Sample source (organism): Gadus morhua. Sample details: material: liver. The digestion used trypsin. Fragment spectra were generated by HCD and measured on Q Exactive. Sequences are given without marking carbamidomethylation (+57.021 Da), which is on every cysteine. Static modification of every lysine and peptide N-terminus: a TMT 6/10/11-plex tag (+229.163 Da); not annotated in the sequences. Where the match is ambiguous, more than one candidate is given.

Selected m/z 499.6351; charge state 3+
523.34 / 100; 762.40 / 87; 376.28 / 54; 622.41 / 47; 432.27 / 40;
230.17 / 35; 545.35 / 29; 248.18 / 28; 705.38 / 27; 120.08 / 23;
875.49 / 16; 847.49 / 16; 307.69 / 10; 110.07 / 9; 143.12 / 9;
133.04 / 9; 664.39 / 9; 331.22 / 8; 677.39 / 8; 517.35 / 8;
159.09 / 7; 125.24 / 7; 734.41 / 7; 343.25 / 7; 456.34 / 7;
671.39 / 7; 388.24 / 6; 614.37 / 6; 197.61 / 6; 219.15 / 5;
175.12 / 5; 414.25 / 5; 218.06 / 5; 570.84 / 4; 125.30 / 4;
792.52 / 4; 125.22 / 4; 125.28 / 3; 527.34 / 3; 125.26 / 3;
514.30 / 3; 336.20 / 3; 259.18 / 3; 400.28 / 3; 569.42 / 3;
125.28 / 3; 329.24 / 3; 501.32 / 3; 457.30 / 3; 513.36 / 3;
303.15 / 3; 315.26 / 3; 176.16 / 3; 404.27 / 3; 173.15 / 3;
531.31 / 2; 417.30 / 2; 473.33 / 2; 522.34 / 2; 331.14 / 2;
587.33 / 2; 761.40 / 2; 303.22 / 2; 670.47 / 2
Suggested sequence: TTICGIVFK
Confidence in the match: confident, 99%
Other candidates: n/a
Formula: C63[13C]8H119N13[15N]2O17S
Monoisotopic mass: 1495.8838 Da
Precursor mass error: -0.2 ppm
Matched intensity: 72%
Backbone bonds with an ion: 8 of 8
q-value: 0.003
Protein match: Proteasome subunit beta (PSMB7, A0A8C5BBS7)
Residues: 56-64
Species: Gadus morhua
Measured neutral mass: 1495.883 Da
Specificity: one end was not made by the enzyme
Peak identities:
523.34: y2
762.40: b5
376.28: y1
622.41: y3
432.27: b2
230.17: cleaved tag
545.35: b3
705.38: b4
120.08: immonium F
875.49: b6
847.49: a6
133.04: immonium C(cam)
331.22: b1
677.39: a4
517.35: a3
734.41: a5
414.25: b2-H2O
218.06: int(CG)
792.52: y5
527.34: b3-H2O
404.27: a2
331.14: int(ICG)
303.22: a1